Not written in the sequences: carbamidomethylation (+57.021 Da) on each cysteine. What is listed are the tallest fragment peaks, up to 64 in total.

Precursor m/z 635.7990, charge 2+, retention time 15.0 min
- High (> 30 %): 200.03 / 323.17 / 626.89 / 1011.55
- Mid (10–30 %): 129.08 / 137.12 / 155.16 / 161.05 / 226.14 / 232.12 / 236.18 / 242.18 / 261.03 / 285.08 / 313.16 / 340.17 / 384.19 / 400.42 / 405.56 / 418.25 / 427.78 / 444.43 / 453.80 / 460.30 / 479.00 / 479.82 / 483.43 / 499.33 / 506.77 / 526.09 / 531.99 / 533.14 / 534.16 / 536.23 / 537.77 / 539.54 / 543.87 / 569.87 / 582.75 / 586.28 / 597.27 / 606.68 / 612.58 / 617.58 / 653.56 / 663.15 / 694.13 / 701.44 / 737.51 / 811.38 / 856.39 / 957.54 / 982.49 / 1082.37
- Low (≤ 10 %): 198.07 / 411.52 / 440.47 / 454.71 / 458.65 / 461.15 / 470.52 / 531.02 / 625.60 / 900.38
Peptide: QCQQNLDAASK[Label:13C(6)15N(2)]
Chance of being right: 0.99
Modified residues: a heavy SILAC label on K11; Theoretical neutral mass: 1269.5863 Da; Bonds covered: 7 of 10; Species: Homo sapiens
Annotated peaks: 137.12 y1-H2O; 155.16 y1; 242.18 y2; 261.03 a2; 313.16 y3; 384.19 y4; 427.78 y8^2; 499.33 y5; 626.89 precursor-H2O^2; 982.49 y9; 1011.55 b9-H2O

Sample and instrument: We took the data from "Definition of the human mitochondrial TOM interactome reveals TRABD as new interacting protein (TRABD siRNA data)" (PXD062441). The sample was sourced from Homo sapiens. Conditions of this sample: strain: HEK293 Flp-In T-REx; material: whole cell lysate; medium: SILAC DMEM high glucose with 10% dialyzed FBS; time: 72 h after siRNA transfection; silac mix: TRABD siRNA versus non-targeting siRNA. Proteolysis was carried out with trypsin. Instrument = Orbitrap Ascend; fragmentation = HCD. Fragment m/z values are accurate only to about 0.5.